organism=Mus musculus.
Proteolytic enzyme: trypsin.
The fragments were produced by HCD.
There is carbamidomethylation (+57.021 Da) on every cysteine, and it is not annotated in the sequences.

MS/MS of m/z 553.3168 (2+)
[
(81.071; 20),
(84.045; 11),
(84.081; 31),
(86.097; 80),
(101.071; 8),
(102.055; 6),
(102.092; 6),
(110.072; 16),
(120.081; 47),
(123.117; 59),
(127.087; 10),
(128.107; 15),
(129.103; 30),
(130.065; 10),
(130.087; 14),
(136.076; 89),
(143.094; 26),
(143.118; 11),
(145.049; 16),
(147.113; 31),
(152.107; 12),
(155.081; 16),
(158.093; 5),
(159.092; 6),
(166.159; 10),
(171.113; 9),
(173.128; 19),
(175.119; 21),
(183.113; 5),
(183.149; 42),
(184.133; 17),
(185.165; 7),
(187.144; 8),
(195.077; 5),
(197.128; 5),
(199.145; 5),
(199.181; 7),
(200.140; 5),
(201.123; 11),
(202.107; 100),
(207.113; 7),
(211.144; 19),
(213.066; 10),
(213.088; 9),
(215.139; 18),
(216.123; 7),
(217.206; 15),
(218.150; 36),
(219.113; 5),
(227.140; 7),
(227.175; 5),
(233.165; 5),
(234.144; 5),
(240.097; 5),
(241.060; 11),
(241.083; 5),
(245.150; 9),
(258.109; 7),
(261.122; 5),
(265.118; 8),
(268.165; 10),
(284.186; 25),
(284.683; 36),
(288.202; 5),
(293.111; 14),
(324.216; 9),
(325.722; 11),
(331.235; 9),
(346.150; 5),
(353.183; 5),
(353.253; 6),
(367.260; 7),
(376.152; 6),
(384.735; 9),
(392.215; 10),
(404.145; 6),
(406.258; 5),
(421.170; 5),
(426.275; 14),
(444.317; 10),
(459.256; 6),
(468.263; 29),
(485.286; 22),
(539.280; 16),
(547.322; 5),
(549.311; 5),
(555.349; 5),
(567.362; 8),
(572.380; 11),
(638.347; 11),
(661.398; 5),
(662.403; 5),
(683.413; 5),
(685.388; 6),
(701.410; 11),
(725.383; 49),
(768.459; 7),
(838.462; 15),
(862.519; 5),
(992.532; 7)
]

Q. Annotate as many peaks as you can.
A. {"147.113": "y1+ +K", "234.144": "y2+ +S", "392.215": "y4+ +SA", "539.280": "y5+ +F", "638.347": "y6+ +V", "725.383": "y7+ +S", "838.462": "y8+ +L", "468.263": "y9++ +P", "992.532": "y10+ +G", "171.113": "b2+ +LG", "268.165": "b3+ +P", "129.103": "y1-H2O+", "130.087": "y1-NH3+", "459.256": "y9-H2O++", "143.118": "a2+", "84.081": "immonium K-NH3", "86.097": "immonium L/I", "120.081": "immonium F"}

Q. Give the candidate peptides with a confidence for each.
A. LGPLSVFSASK
Reliability: 99%
Also possible: none

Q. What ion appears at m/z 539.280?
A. m/z 539.280 is labelled y5+, which refers to the last 5 residues (FSASK), charge 1+.

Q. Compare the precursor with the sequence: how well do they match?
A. Compared with the calculated m/z (553.3162), the error amounts to +1.0 ppm.

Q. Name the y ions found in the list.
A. y1, y2, y4, y5, y6, y7, y8, y9 and y10.